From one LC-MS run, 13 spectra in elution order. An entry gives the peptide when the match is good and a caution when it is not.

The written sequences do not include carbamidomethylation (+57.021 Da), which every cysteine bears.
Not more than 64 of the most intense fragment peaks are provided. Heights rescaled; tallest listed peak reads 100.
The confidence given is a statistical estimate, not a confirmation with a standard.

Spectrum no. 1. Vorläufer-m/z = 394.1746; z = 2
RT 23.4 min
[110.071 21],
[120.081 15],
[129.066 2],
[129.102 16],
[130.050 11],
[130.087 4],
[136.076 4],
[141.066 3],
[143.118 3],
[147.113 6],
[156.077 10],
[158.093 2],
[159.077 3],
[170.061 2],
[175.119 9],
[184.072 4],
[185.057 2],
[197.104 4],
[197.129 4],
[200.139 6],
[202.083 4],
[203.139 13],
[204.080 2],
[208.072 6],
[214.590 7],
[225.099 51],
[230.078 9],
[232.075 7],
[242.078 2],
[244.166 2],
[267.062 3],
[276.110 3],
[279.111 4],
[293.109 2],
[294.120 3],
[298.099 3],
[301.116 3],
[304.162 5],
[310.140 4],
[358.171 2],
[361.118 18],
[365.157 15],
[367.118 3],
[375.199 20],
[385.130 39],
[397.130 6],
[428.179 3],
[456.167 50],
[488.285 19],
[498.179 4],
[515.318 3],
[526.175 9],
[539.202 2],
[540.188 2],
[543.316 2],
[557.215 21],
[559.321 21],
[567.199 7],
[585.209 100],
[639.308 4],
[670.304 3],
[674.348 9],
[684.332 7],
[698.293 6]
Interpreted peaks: 203.139 is y2, 225.099 is b2, 385.130 is b3, 456.167 is b4, 585.209 is b5, 293.109 is b5 2+, 698.293 is b6, 367.118 is b3-H2O, 567.199 is b5-H2O, 197.104 is a2, 557.215 is a5, 204.080 is int. CA-CO, 232.075 is int. CA, 298.099 is int. HC, 361.118 is int. CAE, 498.179 is int. HCAE, 110.071 is immonium H
Peptide candidates:
  SHCAEIA - high
Molecular formula: C31H50N10O12S | Theoretical neutral mass: 786.3330 Da | Bonds covered: 5 of 6 | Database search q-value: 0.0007 | Source protein: 60S ribosomal protein L32 (rpl32, Q24JV1)

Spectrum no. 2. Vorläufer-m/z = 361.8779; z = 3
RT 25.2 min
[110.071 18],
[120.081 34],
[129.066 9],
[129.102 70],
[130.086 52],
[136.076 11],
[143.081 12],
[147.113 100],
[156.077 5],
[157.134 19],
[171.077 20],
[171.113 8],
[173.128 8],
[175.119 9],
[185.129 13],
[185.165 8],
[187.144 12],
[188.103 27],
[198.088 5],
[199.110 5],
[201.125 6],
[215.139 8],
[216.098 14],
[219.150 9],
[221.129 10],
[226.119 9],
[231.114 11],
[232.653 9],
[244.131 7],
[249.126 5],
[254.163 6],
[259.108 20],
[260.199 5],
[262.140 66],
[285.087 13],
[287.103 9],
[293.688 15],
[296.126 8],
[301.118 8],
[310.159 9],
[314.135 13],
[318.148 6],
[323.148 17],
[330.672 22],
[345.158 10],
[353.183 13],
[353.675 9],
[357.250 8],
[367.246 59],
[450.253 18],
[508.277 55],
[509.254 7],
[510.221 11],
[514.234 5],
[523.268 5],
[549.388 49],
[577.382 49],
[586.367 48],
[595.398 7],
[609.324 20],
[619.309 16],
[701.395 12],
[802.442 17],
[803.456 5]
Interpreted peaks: 175.119 is y1, 586.367 is y5, 293.688 is y5 2+, 701.395 is y6, 802.442 is y7, 450.253 is y8 2+, 185.129 is b2, 157.134 is a2
Peptide candidates:
  IAPTDPSKVR - high
Molecular formula: C47H82N14O15 | Theoretical neutral mass: 1082.6084 Da | Bonds covered: 5 of 9 | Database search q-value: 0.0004 | Source protein: Filamin-A isoform X1 (flna, A0A8M3AYA1)

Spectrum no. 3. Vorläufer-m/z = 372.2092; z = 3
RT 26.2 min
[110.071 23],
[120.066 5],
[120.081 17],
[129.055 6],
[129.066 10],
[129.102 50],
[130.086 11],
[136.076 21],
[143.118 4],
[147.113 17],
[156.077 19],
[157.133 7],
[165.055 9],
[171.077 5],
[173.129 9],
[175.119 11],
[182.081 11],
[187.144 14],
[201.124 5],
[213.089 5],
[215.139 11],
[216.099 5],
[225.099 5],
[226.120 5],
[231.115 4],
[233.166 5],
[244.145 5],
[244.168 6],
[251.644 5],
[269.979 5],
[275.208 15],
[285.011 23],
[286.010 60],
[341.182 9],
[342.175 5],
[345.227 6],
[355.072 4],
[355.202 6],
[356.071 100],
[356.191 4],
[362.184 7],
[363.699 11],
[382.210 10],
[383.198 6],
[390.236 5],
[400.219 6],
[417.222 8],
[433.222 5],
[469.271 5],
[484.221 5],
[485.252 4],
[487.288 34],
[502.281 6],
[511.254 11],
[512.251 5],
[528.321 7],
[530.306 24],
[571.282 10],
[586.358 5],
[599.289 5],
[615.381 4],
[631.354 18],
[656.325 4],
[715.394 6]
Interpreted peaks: 147.113 is y1, 275.208 is y2, 390.236 is y3, 487.288 is y4, 244.145 is y4 2+, 586.358 is y5, 715.394 is y6, 216.099 is b2, 400.219 is b4, 129.102 is y1-H2O, 130.086 is y1-NH3, 469.271 is y4-H2O, 382.210 is b4-H2O, 383.198 is b4-NH3, 511.254 is b5-H2O
Peptide candidates:
  QSAIEVPDKK - very high
Molecular formula: C48H83N13O17 | Theoretical neutral mass: 1113.6030 Da | Bonds covered: 7 of 9 | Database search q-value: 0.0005 | Source protein: Death-associated protein 1 homolog (dap, Q9I9N1)

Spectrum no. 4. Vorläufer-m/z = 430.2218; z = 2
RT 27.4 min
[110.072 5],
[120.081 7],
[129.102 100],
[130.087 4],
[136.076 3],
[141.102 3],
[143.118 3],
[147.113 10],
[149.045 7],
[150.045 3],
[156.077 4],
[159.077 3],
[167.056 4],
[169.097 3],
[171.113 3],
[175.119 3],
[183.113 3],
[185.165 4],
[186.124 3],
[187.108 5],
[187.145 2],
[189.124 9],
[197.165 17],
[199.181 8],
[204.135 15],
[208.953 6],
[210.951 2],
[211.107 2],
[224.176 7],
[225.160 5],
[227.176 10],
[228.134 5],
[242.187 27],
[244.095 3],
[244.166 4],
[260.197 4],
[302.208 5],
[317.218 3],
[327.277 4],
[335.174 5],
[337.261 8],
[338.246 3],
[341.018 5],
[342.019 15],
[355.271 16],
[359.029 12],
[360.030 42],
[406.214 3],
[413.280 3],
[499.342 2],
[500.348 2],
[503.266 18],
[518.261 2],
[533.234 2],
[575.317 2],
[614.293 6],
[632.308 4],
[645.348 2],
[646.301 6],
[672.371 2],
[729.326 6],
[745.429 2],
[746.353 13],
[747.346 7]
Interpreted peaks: 147.113 is y1, 204.135 is y2, 335.174 is y3, 406.214 is y4, 503.266 is y5, 632.308 is y6, 746.353 is y7, 228.134 is b2, 129.102 is y1-H2O, 130.087 is y1-NH3, 186.124 is y2-H2O, 187.108 is y2-NH3, 614.293 is y6-H2O, 729.326 is y7-NH3, 211.107 is b2-NH3
Peptide candidates:
  INEPAMGK - very high
Molecular formula: C36H62N10O12S | Theoretical neutral mass: 858.4269 Da | Bonds covered: 7 of 7 | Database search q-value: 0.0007

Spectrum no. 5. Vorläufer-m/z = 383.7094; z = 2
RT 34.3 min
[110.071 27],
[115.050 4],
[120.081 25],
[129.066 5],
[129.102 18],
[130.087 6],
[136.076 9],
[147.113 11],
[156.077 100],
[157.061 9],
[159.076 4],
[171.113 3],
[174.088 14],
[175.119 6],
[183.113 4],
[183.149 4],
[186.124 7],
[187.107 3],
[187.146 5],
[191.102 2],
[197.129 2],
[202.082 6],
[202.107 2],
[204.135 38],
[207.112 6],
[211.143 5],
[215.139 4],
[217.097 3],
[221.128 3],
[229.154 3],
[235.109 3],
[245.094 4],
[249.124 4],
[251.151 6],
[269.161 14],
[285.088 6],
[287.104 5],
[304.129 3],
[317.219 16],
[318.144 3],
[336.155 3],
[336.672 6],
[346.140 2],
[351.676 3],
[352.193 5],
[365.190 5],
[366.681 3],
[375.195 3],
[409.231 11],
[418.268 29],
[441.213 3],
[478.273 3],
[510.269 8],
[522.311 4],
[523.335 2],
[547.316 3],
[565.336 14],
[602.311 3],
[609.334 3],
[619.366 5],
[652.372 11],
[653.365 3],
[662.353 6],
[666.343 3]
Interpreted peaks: 147.113 is y1, 204.135 is y2, 317.219 is y3, 418.268 is y4, 565.336 is y5, 652.372 is y6, 202.082 is b2, 129.102 is y1-H2O, 130.087 is y1-NH3, 186.124 is y2-H2O, 187.107 is y2-NH3, 174.088 is a2, 375.195 is prec-NH3 2+, 318.144 is int. SFT-H2O, 336.155 is int. SFT, 120.081 is immonium F
Peptide candidates:
  NSFTIGK - very high
Molecular formula: C34H55N9O11 | Theoretical neutral mass: 765.4021 Da | Bonds covered: 6 of 6 | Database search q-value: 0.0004 | Source protein: Fatty acid-binding protein 10-A, liver basic (fabp10a, Q9I8L5)

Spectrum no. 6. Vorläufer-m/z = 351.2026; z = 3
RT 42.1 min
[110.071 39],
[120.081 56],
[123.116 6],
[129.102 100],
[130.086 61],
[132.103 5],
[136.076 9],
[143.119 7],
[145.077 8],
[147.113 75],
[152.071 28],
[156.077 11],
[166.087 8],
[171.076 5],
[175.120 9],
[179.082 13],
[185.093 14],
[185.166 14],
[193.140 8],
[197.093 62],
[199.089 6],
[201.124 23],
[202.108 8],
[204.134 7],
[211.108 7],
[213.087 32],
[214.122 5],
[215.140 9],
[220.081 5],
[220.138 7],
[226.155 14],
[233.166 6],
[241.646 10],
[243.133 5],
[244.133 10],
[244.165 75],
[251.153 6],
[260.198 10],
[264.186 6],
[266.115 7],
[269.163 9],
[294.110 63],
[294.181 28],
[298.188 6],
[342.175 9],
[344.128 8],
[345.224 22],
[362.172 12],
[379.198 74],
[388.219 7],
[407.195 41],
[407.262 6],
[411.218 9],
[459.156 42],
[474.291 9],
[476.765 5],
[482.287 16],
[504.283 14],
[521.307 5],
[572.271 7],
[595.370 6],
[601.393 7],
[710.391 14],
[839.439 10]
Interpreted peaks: 175.120 is y1, 345.224 is y3, 482.287 is y4, 241.646 is y4 2+, 595.370 is y5, 298.188 is y5 2+, 710.391 is y6, 839.439 is y7, 476.765 is y8 2+, 411.218 is y7-H2O 2+, 185.166 is a2, 110.071 is immonium H
Peptide candidates:
  VLEDLHGIR - high
Molecular formula: C46H78N14O14 | Theoretical neutral mass: 1050.5822 Da | Bonds covered: 7 of 8 | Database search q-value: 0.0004 | Source protein: Uncharacterized protein LOC100101650 precursor (a2m3b, F1QIP9)

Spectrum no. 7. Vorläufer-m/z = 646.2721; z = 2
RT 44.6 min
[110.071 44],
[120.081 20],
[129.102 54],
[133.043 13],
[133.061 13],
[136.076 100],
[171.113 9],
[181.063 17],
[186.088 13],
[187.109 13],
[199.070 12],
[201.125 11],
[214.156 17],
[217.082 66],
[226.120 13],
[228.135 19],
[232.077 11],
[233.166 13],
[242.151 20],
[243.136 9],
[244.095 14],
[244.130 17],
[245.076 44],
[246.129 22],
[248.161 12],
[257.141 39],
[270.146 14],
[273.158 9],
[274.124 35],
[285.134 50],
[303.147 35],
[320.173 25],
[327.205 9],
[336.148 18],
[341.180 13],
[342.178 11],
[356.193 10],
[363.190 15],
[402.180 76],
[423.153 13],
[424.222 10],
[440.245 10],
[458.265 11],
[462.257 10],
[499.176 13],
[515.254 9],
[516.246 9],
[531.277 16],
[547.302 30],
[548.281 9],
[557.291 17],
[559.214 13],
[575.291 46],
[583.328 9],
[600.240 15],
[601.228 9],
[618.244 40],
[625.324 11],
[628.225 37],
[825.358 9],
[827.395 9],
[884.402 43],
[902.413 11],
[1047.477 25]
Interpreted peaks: 248.161 is y2, 363.190 is y3, 462.257 is y4, 625.324 is y5, 884.402 is y8, 1047.477 is y9, 245.076 is b2, 217.082 is a2, 423.153 is int. YGSD, 136.076 is immonium Y
Peptide candidates:
  DEYGSDYVDKT - high
Molecular formula: C55H78N12O24 | Theoretical neutral mass: 1290.5252 Da | Bonds covered: 6 of 10 | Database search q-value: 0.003 | Source protein: Dehydrogenase/reductase SDR family member 9 (dhrs9, Q6PBR3)

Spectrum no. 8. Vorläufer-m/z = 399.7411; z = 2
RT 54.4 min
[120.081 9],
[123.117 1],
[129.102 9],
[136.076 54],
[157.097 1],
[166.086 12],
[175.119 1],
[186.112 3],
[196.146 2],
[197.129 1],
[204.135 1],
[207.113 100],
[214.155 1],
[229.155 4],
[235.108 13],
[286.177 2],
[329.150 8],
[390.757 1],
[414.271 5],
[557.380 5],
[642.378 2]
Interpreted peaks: 204.135 is y2, 414.271 is y4, 642.378 is y6, 157.097 is b2, 129.102 is a2
Peptide candidates:
  GVDIPLGK - moderate

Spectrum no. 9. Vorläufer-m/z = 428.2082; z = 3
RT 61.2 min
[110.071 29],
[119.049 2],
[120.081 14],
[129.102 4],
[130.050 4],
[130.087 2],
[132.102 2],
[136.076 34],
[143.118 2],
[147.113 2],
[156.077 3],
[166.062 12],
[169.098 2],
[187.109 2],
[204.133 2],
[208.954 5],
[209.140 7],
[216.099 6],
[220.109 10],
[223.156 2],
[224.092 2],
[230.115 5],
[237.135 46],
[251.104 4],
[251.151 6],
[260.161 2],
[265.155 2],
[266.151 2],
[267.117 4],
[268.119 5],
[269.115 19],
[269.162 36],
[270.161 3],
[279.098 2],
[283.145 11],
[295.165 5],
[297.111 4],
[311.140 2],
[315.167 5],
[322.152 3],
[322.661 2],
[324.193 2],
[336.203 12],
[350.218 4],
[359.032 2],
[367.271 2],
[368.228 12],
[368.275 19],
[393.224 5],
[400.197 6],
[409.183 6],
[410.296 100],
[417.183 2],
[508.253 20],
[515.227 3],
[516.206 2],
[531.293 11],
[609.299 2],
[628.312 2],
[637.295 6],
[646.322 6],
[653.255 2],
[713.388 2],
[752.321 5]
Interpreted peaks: 132.102 is y1, 269.162 is y2, 368.228 is y3, 531.293 is y4, 266.151 is y4 2+, 646.322 is y5, 237.135 is b2, 336.203 is b3, 393.224 is b4, 508.253 is b5, 637.295 is b6, 752.321 is b7, 251.151 is y2-H2O, 350.218 is y3-H2O, 628.312 is y5-H2O, 209.140 is a2, 609.299 is a6, 251.104 is int. DY-CO, 279.098 is int. DY, 400.197 is int. YVH, 409.183 is int. HVGD, 515.227 is int. DYVH, 110.071 is immonium H, 136.076 is immonium Y
Peptide candidates:
  VHVGDEDYVHL - very high
Molecular formula: C57H83N15O19 | Theoretical neutral mass: 1281.5990 Da | Bonds covered: 9 of 10 | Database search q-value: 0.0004

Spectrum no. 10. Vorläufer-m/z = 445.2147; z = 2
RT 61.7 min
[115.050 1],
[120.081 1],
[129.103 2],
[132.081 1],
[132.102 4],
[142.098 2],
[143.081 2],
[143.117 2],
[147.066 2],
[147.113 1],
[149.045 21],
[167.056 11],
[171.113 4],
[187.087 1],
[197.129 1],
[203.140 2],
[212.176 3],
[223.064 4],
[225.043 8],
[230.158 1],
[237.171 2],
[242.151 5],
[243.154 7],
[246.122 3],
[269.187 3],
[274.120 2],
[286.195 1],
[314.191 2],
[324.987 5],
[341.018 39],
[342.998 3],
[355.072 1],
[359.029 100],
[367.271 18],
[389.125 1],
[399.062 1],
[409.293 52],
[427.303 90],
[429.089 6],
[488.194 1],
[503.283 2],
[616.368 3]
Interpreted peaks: 132.102 is y1, 389.125 is b3, 488.194 is b4
Peptide candidates:
  CNNVGVNI - very low

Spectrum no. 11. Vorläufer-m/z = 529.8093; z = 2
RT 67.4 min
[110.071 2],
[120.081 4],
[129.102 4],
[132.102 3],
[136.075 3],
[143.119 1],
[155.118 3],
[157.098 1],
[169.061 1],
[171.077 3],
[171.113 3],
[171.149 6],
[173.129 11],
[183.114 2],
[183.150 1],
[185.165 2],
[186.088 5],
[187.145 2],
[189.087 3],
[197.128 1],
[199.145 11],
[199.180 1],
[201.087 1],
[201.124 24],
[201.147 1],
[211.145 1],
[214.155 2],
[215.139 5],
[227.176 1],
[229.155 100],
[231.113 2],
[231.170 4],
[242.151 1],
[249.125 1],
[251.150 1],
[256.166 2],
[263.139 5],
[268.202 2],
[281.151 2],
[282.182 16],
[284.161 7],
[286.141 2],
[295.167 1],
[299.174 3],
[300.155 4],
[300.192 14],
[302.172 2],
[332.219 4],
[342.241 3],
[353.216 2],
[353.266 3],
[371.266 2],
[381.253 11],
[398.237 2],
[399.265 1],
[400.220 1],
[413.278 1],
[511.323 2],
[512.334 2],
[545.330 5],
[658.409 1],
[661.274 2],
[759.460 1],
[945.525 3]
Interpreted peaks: 545.330 is y5, 658.409 is y6, 759.460 is y7, 945.525 is y9, 171.113 is b2, 300.155 is b3, 129.102 is y1-H2O, 143.119 is a2
Peptide candidates:
  LGETLPSLTK - moderate

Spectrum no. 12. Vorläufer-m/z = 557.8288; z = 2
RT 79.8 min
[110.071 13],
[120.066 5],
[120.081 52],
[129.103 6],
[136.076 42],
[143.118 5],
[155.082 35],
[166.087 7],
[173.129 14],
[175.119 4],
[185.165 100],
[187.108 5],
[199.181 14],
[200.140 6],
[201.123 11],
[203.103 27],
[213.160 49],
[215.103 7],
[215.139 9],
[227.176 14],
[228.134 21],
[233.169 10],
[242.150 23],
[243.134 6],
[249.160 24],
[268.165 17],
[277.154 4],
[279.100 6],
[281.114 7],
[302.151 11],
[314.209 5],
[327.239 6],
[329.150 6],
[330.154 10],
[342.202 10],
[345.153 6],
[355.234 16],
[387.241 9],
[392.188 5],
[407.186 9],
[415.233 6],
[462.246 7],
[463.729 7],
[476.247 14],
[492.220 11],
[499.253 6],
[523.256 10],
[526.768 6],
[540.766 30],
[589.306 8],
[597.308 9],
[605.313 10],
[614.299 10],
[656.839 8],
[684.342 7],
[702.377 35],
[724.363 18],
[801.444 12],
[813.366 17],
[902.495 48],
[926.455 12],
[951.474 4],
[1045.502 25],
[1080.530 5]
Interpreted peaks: 175.119 is y1, 702.377 is y6, 801.444 is y7, 902.495 is y8, 213.160 is b2, 314.209 is b3, 185.165 is a2, 342.202 is int. EVL
Peptide candidates:
  LVTVGEVLER - moderate

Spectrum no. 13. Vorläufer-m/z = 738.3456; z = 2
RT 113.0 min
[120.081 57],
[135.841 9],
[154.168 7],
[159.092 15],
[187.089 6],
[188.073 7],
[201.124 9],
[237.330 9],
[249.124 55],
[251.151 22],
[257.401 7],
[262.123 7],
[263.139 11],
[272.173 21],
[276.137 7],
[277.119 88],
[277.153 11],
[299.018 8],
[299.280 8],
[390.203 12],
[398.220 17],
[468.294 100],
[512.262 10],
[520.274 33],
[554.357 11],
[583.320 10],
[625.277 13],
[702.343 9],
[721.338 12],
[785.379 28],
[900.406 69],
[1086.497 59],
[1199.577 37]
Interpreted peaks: 272.173 is y2, 468.294 is y4, 583.320 is y5, 785.379 is y7, 900.406 is y8, 1086.497 is y9, 1199.577 is y10, 277.119 is b2, 390.203 is b3, 249.124 is a2, 120.081 is immonium F, 159.092 is immonium W
Peptide candidates:
  FELWDSDDPVPR - very high
Molecular formula: C67H94N16O22 | Theoretical neutral mass: 1474.6729 Da | Bonds covered: 7 of 11 | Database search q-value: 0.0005 | Source protein: Glyoxylate reductase/hydroxypyruvate reductase (grhprb, F1QYH7)

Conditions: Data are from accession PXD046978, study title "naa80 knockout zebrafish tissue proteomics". Sample: Danio rerio. Sample conditions: material: gut; genotype: wild type. Digestion enzyme: trypsin. Acquisition details: instrument Orbitrap Exploris 480, fragmentation HCD.